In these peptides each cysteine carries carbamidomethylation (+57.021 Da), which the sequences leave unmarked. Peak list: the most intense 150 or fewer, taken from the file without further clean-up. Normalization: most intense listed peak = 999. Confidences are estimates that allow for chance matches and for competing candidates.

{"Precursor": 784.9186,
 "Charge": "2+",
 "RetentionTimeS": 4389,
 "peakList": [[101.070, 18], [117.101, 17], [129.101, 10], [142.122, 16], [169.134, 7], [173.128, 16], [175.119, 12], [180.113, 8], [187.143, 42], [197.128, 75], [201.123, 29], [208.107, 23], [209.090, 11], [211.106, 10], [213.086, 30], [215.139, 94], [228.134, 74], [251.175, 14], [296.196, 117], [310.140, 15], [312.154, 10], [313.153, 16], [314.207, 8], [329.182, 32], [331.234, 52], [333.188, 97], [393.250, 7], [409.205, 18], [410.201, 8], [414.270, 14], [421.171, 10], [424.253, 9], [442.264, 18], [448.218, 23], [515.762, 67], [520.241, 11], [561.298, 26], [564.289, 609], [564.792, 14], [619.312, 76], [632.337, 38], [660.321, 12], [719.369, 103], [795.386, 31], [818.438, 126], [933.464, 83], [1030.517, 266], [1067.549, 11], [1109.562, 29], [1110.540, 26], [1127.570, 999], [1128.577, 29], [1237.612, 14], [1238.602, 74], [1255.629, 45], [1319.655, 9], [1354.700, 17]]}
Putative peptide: LTVQPPDVSALDSAR
Reliability: 99%
Formula: C67H113N19O24; Calculated mass: 1567.8206 Da; Error: +1.3 ppm; Explained intensity: 92%; Bond coverage: 12 of 14; Taxon: Toxoplasma gondii; Observed mass: 1567.823 Da; Residues whose order the peaks leave open: L1-T2, S13-A14
Explained peaks: 1127.57: y11; 564.29: y11^2+; 1030.52: y10; 818.44: y8; 296.20: b3-H2O; 719.37: y7; 333.19: y3; 215.14: b2; 933.46: y9; 619.31: y12-H2O^2+; 197.13: b2-H2O; 228.13: internal-VQ; 1238.60: y12-NH3; 515.76: y10^2+; 1255.63: y12; 187.14: a2; 632.34: y6; 329.18: internal-TVQ; 213.09: internal-PD; 1109.56: y11-H2O; 1128.58: y11 M+1; 201.12: internal-TV; 1110.54: y11-NH3; 561.30: y5; 448.22: y4; 442.26: b4; 101.07: imm Q; 409.21: internal-PPDV; 1354.70: y13; 173.13: internal-TV-CO; 310.14: internal-PPD; 414.27: a4; 564.79: y11^2+ M+1; 1237.61: y12-H2O; 175.12: y1; 312.15: internal-PDV; 424.25: b4-H2O; 314.21: b3

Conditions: Organism(s): Toxoplasma gondii ME49. Sample details: strain: ME49; extract: in-gel tryptic digest. enzyme=trypsin. Note that the instrument was Orbitrap Eclipse.